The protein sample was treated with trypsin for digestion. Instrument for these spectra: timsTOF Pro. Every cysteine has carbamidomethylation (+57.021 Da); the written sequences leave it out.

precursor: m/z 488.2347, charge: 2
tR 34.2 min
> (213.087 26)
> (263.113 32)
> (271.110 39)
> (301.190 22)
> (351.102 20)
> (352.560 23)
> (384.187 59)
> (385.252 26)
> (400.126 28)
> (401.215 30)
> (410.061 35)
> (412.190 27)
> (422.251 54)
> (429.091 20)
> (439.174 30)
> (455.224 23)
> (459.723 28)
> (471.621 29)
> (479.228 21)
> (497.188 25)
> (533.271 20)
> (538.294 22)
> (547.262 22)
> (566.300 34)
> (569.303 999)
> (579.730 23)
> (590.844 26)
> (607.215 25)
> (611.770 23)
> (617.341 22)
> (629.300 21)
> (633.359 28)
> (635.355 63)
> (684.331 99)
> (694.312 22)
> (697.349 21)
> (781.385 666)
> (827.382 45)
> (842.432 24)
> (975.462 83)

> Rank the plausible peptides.
- GHPDPAPER (prob. 99%)

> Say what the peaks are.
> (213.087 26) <PD internal>
> (263.113 32) <?>
> (271.110 39) <?>
> (301.190 22) <?>
> (351.102 20) <?>
> (352.560 23) <?>
> (384.187 59) <y3-NH3>
> (385.252 26) <?>
> (400.126 28) <?>
> (401.215 30) <y3>
> (410.061 35) <?>
> (412.190 27) <?>
> (422.251 54) <?>
> (429.091 20) <?>
> (439.174 30) <?>
> (455.224 23) <y4-NH3>
> (459.723 28) <y8^2>
> (471.621 29) <?>
> (479.228 21) <precursor-H2O^2>
> (497.188 25) <?>
> (533.271 20) <?>
> (538.294 22) <?>
> (547.262 22) <?>
> (566.300 34) <?>
> (569.303 999) <y5>
> (579.730 23) <?>
> (590.844 26) <?>
> (607.215 25) <?>
> (611.770 23) <?>
> (617.341 22) <?>
> (629.300 21) <?>
> (633.359 28) <?>
> (635.355 63) <?>
> (684.331 99) <y6>
> (694.312 22) <?>
> (697.349 21) <?>
> (781.385 666) <y7>
> (827.382 45) <?>
> (842.432 24) <?>
> (975.462 83) <precursor>

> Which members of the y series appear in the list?
y3, y5, y6, y7 and y8.

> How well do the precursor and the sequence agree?
That is an error of -2.2 ppm, since the calculated m/z is 488.2358.